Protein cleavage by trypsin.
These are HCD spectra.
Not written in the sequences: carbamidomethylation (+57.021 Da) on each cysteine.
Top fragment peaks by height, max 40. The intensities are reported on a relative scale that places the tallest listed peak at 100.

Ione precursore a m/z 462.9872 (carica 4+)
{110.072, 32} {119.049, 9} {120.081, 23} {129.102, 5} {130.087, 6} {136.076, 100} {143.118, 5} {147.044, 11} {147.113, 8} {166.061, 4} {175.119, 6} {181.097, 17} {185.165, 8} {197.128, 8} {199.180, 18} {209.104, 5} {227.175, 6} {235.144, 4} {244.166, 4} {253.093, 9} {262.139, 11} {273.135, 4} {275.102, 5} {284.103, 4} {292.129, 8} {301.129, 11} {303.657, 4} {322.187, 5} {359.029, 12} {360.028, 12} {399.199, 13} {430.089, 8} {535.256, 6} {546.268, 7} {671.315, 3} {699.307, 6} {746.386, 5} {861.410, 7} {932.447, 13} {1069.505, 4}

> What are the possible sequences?
YQLLVYHADSLFHDK
ID confidence: high, 99%

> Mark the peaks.
110.07 [H immonium] | 120.08 [F immonium] | 129.10 [y1-H2O] | 130.09 [y1-NH3] | 136.08 [Y immonium] | 147.11 [y1] | 199.18 [internal LL-CO] | 209.10 [internal HA] | 227.18 [internal LL] | 253.09 [internal HD] | 262.14 [y2] | 273.14 [internal YH-CO] | 275.10 [b2-NH3] | 292.13 [b2] | 301.13 [internal YH] | 399.20 [y3] | 535.26 [y9^2+] | 546.27 [y4] | 746.39 [y6] | 861.41 [y7] | 932.45 [y8] | 1069.51 [y9]

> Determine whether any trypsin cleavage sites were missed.
None.

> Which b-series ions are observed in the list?
b2.

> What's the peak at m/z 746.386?
At m/z 746.386 the ion is y6, which denotes the last 6 residues (SLFHDK), charge 1+.